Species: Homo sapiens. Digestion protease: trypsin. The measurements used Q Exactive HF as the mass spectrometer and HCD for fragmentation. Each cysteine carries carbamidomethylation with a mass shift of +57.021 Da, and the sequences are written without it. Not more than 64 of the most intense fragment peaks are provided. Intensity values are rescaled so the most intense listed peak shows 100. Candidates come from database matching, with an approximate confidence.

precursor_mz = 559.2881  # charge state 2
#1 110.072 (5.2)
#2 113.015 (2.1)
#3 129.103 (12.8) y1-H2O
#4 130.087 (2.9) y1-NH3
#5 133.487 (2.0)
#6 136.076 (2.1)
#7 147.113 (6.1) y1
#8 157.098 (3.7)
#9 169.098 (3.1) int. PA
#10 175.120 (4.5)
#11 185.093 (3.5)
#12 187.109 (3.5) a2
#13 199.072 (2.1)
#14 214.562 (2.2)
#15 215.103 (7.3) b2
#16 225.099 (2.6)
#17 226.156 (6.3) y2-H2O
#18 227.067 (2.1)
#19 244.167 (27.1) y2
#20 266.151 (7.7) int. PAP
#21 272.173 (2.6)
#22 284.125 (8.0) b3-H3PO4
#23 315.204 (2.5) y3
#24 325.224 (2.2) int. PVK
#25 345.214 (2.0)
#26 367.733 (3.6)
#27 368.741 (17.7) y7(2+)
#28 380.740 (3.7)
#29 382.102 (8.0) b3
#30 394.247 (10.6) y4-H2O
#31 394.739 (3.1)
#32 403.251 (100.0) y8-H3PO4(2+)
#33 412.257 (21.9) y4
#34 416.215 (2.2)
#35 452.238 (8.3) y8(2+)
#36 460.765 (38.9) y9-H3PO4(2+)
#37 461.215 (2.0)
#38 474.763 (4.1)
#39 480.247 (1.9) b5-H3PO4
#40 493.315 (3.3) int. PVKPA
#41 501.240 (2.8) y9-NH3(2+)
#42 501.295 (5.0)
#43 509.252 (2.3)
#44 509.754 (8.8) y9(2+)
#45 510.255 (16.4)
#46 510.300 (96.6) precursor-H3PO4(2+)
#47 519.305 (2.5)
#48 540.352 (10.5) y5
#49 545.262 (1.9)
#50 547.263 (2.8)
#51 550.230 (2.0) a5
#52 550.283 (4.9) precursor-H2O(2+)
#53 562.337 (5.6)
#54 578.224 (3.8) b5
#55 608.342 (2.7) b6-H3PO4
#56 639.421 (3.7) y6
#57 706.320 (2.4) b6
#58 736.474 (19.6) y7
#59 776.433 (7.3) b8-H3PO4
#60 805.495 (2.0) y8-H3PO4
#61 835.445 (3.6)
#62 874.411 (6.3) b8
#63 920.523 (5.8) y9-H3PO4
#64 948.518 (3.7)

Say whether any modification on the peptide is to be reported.
Yes. To be listed: phosphorylation on S3.

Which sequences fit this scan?
VDS(+79.97)PVKPAPK
Estimated confidence: 99%

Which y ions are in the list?
y1, y2, y3, y4, y5, y6, y7, y8 and y9.